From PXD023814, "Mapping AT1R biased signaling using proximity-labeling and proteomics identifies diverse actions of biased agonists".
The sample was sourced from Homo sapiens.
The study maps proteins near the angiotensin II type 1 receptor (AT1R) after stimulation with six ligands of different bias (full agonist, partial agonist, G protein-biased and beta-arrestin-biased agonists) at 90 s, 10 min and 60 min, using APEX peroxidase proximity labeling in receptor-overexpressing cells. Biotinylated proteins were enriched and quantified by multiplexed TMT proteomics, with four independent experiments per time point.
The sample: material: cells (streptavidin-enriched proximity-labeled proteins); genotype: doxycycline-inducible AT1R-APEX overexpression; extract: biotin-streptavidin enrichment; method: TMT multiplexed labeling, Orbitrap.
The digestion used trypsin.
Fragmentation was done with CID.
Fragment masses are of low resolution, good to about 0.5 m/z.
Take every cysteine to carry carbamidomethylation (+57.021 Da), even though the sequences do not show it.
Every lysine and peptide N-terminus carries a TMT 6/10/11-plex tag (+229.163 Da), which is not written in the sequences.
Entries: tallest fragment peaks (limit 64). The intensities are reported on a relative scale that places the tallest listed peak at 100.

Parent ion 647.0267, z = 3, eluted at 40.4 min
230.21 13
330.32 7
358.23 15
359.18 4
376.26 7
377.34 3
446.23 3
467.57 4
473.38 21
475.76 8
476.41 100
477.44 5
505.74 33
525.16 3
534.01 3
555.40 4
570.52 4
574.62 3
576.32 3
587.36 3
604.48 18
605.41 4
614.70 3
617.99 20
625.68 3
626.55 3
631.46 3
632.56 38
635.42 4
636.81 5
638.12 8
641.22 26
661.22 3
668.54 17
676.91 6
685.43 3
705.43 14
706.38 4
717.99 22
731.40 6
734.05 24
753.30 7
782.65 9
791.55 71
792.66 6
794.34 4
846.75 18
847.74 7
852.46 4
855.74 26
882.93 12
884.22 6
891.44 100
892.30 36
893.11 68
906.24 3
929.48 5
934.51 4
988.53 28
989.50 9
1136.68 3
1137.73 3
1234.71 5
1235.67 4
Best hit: unknown
Observed mass: 1938.058 Da